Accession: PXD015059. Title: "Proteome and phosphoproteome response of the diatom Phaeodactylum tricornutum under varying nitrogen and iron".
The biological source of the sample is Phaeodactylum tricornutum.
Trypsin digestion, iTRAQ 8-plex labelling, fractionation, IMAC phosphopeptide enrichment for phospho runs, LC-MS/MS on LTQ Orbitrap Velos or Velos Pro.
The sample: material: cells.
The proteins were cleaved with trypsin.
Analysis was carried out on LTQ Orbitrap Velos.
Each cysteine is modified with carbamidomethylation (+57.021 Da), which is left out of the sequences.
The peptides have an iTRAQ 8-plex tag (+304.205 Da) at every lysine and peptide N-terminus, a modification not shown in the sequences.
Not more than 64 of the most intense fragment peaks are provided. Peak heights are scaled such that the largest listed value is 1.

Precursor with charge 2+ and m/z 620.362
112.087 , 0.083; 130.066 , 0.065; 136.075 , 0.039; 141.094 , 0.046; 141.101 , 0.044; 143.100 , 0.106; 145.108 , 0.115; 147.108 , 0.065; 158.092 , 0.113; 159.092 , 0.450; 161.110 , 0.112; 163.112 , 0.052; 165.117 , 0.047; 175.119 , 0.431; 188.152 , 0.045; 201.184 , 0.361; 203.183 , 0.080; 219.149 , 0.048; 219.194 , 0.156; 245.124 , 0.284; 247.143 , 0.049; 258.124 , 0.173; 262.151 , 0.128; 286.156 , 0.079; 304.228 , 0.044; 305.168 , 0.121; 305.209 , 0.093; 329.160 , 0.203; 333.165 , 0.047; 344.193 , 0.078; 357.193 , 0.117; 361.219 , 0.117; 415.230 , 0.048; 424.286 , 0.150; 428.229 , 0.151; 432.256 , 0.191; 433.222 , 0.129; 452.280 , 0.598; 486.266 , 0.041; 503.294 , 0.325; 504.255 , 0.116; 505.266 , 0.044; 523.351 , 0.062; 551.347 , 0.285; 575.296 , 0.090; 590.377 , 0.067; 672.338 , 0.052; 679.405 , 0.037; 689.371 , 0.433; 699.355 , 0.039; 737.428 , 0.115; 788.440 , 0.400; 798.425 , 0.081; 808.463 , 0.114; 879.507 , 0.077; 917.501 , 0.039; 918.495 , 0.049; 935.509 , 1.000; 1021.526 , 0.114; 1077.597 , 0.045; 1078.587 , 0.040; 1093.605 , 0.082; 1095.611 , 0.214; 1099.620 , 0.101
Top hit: FVWAAVSR
Match probability: 99%
Other possibilities: nothing close
Formula: C52[13C]7H90N15[15N]O13
Calculated mass: 1238.7078 Da
Share of listed intensity explained: 56%
Bonds covered: 7 of 7
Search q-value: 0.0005
Protein: Iron starvation induced protein (ISIP1, B7GA90)
Location: 94-101
Ion assignments:
ion	m/z
y1	175.12
y2	262.15
y3	361.22
y4	432.26
y5	503.29
y6	689.37
y7	788.44
b1	452.28
b2	551.35
b3	737.43
b4	808.46
b5	879.51
y1-NH3	158.09
y2-NH3	245.12
y3-NH3	344.19
y4-NH3	415.23
y5-NH3	486.27
a1	424.29
a2	523.35
internal WA	258.12
internal VW	286.16
internal WAA	329.16
internal VWA	357.19
internal VWAA	428.23
Imm-R-NH3	112.09
Imm-W	159.09